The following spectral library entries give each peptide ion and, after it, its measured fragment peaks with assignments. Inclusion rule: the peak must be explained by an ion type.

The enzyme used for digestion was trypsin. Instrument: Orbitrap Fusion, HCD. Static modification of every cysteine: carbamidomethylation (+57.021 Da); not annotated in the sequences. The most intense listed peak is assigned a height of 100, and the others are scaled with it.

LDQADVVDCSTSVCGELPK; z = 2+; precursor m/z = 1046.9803
129.102=19 (y1-H2O) / 229.118=11 (b2) / 244.166=46 (y2) / 286.137=12 (int(ADV)) / 315.130=31 (int(DQA)) / 357.176=39 (b3)
428.214=11 (b4) / 430.155=30 (int(DQAD)) / 525.233=14 (b5-H2O) / 543.237=29 (b5) / 543.319=13 (y5) / 614.314=15 (a6)
624.306=16 (b6-H2O) / 625.276=13 (b6-NH3) / 642.306=57 (b6) / 703.355=48 (y6) / 802.402=11 (y7) / 839.392=16 (b8-NH3)
889.450=28 (y8) / 990.493=23 (y9) / 1077.520=28 (y10) / 1237.547=28 (y11) / 1352.579=100 (y12) / 1451.645=64 (y13)
1550.722=16 (y14)
Confidence: 99%